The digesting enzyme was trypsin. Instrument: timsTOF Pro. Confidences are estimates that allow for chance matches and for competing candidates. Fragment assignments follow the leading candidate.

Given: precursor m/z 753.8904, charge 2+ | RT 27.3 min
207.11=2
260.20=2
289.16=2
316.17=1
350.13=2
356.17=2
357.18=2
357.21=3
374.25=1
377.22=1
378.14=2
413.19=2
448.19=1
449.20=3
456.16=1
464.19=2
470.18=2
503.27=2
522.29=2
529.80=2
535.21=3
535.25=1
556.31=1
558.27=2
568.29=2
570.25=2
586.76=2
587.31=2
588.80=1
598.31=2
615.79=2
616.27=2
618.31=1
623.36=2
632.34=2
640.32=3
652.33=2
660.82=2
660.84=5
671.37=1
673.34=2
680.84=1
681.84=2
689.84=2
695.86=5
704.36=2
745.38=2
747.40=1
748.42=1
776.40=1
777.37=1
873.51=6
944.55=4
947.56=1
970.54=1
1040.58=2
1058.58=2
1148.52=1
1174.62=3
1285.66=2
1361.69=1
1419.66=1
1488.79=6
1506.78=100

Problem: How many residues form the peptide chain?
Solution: Residue count: 13.

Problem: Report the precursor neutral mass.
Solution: In daltons, 1505.766, from (m/z − 1.00728) × 2.

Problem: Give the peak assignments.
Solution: y2 (260.20); y3 (374.25); y7 (873.51); y8 (944.55); y9 (1058.58); y9++ (529.80); y10++ (587.31); y11++ (660.84); y12++ (704.36); b4 (449.20); b12++ (680.84); y3-NH3 (357.21); y9-H2O (1040.58); y11-NH3++ (652.33); b3-H2O (316.17); b6-H2O (616.27); b10-H2O++ (558.27); b11-NH3++ (615.79); parent-NH3++ (745.38); parent (1506.78)

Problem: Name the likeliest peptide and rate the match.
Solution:
1. VSFDNAKLEENIK, near certain

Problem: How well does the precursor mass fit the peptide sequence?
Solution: Calc. m/z 753.8936, error -4.2 ppm.

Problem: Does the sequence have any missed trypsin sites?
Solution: 1, C-terminal to K7.

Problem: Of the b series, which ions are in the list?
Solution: b4 and b12.